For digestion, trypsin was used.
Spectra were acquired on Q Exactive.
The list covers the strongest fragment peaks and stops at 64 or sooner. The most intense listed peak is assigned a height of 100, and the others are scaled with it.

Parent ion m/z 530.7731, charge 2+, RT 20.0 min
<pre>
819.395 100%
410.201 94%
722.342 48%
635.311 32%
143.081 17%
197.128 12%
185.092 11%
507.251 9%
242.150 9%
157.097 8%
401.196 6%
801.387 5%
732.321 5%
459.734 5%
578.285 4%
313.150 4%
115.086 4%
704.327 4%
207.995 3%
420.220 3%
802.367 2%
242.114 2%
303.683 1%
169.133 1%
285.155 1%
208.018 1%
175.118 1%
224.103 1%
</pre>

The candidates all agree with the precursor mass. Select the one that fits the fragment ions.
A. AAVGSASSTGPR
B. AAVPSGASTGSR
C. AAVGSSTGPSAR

The answer is B.

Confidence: confident
Identified fragments:
115.086  a2
143.081  b2
157.097  internal-PS-CO
169.133  internal-VP-CO
175.118  y1
185.092  internal-PS
197.128  internal-VP
224.103  internal-PSG-H2O
242.114  internal-PSG
242.150  b3
313.150  internal-PSGA
401.196  y9-H2O^2+
410.201  y9^2+
420.220  y4
459.734  y10^2+
507.251  y5
578.285  y6
635.311  y7
704.327  y8-H2O
722.342  y8
801.387  y9-H2O
802.367  y9-NH3
819.395  y9